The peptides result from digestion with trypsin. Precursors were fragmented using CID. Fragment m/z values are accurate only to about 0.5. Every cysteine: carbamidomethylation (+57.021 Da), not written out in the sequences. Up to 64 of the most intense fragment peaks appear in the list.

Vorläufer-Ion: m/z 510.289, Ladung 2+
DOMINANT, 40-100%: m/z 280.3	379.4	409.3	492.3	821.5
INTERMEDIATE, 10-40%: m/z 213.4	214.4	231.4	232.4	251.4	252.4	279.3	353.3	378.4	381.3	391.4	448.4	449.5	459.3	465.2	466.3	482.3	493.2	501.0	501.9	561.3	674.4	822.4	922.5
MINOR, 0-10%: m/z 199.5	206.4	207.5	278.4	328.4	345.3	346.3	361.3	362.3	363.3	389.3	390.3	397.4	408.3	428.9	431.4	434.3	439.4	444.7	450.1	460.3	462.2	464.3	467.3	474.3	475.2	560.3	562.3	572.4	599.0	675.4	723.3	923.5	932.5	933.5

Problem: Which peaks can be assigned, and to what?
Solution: {"y6": 821.5, "y4": 561.3, "y6 13C": 822.4, "y5": 674.4, "y3": 448.4, "y7": 922.5, "b4": 459.3, "y4 13C": 562.3, "b3": 346.3, "y7 13C": 923.5, "y5 13C": 675.4, "b5": 572.4, "b4 13C": 460.3}

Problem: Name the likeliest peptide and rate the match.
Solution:
* PTFLLCIR	very high